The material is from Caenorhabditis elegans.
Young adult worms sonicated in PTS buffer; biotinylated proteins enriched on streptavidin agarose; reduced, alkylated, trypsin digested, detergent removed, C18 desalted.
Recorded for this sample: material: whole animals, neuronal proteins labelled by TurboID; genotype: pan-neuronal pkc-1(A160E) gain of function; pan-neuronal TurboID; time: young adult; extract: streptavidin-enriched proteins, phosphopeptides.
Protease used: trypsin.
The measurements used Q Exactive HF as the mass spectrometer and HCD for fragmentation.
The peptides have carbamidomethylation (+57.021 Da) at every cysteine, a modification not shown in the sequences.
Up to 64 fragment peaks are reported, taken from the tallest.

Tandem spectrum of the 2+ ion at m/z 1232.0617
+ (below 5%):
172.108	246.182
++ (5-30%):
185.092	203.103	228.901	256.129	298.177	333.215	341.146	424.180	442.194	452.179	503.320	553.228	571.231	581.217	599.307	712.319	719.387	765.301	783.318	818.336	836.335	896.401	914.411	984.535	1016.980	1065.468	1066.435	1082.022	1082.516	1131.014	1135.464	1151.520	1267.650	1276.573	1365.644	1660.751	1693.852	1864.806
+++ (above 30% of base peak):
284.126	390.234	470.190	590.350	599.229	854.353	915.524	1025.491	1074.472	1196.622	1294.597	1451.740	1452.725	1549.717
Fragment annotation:
246.182  y2 +VK
333.215  y3 +S
390.234  y4 +G
503.320  y5 +L
590.350  y6 +S
719.387  y7 +E
915.524  y9 +PV
1082.516  y10 +S[Phospho]
1294.597  y12 +PD
1365.644  y13 +A
1549.717  y15 +PS
1864.806  y18 +GEE
1074.472  y21 2+ +PGE
1131.014  y22 2+ +L
203.103  b2 +TT
599.307  b6
914.411  b9 +GEE
984.535  y10-H3PO4
1196.622  y12-H3PO4
1276.573  y12-H2O
1267.650  y13-H3PO4
1451.740  y15-H3PO4
1660.751  y16-H2O
1025.491  y21-H3PO4 2+
1082.022  y22-H3PO4 2+
185.092  b2-H2O
298.177  b3-H2O
896.401  b9-H2O
1151.520  b12-H2O
256.129  internal PSA
284.126  internal PGE
341.146  internal PGEG
470.190  internal PGEGE
599.229  internal PGEGEE
Candidates, best first: {"TTLPGEGEEPSAPDS[Phospho]PVESLGSVK": "99%"}
Modified residues: phosphorylation on S15
Formula: C101H164N25O44P
Matched intensity: 79%
Cleavages seen: 14 of 23
Protein: AO13 ankyrin (unc-44, Q17343)
Position in protein: 1859-1882
Order not fixed by the main ion series: P4-E6, G7-E9, P10-S11, P13-D14, P16-V17, V23-K24